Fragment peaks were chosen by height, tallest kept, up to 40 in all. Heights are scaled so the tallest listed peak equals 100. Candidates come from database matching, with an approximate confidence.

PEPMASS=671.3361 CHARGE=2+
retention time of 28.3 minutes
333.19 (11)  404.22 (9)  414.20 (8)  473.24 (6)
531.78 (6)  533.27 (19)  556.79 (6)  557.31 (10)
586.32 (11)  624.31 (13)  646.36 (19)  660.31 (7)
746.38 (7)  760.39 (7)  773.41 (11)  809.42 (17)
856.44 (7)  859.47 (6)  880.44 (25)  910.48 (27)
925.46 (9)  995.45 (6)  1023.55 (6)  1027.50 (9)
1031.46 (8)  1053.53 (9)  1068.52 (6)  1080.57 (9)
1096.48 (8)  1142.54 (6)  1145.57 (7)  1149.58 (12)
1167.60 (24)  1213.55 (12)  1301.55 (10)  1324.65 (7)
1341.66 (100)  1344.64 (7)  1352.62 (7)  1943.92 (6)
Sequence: SSSGLTYIAEWK (confident)
Modified residues: none
Theoretical neutral mass: 1340.6612 Da
Intensity explained: 36%
Cleavages seen: 8 of 11
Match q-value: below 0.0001
Protein: Mannosyl-oligosaccharide 1,2-alpha-mannosidase IA (MAN1A1, P33908)
Location: 452-463
Neutral mass: 1340.658 Da
Residues the ladder does not order: T6-Y7, W11-K12
Explained peaks: 333.19 y2; 414.20 b5-H2O; 531.78 y9-H2O++; 533.27 y4; 646.36 y5; 809.42 b8; 880.44 b9; 910.48 y7; 1023.55 y8; 1080.57 y9; 1149.58 y10-H2O; 1167.60 y10

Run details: Organism of origin: Homo sapiens. Proteins were cut into peptides with trypsin. The peptides were measured on maXis.